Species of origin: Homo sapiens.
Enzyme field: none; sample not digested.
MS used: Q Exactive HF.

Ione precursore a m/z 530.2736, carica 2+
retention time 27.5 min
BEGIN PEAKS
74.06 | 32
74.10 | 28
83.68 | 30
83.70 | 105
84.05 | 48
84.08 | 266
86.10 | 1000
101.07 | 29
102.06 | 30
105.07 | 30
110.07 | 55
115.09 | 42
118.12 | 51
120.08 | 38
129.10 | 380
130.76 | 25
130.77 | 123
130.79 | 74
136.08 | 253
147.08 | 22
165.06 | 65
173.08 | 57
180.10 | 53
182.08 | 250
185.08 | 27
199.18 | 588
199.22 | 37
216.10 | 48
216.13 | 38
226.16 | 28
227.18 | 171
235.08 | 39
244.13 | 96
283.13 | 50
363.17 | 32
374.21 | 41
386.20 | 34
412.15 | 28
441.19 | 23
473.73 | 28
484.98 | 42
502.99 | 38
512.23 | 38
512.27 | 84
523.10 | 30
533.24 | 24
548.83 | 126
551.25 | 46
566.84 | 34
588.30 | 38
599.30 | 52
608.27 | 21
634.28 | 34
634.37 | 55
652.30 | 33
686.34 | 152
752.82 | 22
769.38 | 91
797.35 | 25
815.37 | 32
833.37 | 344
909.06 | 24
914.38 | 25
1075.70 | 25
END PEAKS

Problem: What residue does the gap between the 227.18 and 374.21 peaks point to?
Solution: Observed difference: 147.03. Matching residue: methionine (M) with oxidation. Residue mass: 147.04.

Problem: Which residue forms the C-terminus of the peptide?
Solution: Tyrosine (Y)

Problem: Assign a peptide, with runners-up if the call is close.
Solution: IIM[+15.9949]SKSTTY
Estimated confidence: confident

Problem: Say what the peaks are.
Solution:
86.10  imm. L/I
199.18  a2
833.37  y7
84.08  imm. K-NH3
136.08  imm. Y
182.08  y1
227.18  b2
686.34  y6
769.38  y7-CH4SO
599.30  y5
283.13  y2
374.21  b3
235.08  M[+15.9949]S internal
216.13  SK internal
74.06  imm. T
815.37  y7-H2O
363.17  M[+15.9949]SK internal
473.73  y8++

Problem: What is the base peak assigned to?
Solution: The m/z 86.10 peak is imm. L/I, meaning the immonium ion of leucine or isoleucine.

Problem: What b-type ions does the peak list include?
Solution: b2 and b3.

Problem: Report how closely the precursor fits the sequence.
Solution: We calculate m/z 530.2732, so the error is +0.8 ppm.